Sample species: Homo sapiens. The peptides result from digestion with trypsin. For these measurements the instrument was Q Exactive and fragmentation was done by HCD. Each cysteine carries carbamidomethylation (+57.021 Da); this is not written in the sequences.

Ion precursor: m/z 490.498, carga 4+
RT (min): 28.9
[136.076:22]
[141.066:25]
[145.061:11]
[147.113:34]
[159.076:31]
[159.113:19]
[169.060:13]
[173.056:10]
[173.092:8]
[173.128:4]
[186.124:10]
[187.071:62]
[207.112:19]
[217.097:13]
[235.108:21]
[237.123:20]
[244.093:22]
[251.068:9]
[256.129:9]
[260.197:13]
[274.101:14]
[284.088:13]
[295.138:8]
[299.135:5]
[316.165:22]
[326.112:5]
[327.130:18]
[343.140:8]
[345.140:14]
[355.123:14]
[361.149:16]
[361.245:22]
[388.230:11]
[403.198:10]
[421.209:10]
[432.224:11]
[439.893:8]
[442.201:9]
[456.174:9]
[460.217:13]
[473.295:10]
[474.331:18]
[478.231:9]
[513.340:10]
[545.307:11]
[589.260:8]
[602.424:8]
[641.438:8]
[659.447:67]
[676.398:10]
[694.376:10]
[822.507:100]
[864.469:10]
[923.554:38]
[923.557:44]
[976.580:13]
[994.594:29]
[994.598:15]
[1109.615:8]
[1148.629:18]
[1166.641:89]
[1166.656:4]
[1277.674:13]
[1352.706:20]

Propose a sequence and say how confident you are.
* FSVSGEGEGDATYGKLTLK - 99%

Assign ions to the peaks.
147.113 is y1, 260.197 is y2, 361.245 is y3, 474.331 is y4, 602.424 is y5, 659.447 is y6, 822.507 is y7, 923.557 is y8, 994.594 is y9, 1109.615 is y10, 1166.641 is y11, 1352.706 is y13, 235.108 is b2, 421.209 is b4, 478.231 is b5, 641.438 is y6-H2O, 976.580 is y9-H2O, 1148.629 is y11-H2O, 1277.674 is y12-H2O, 217.097 is b2-H2O, 316.165 is b3-H2O, 403.198 is b4-H2O, 460.217 is b5-H2O, 589.260 is b6-H2O, 207.112 is a2, 145.061 is int(SG), 159.076 is int(GE-CO), 169.060 is int(GE-H2O), 173.056 is int(GD), 173.092 is int(AT), 186.124 is int(GK), 187.071 is int(GE), 244.093 is int(GEG), 274.101 is int(SGE), 345.140 is int(GDAT), 136.076 is Imm-Y

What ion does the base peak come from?
Peak m/z 822.507 -> y7: the last 7 residues (YGKLTLK), charge 1+.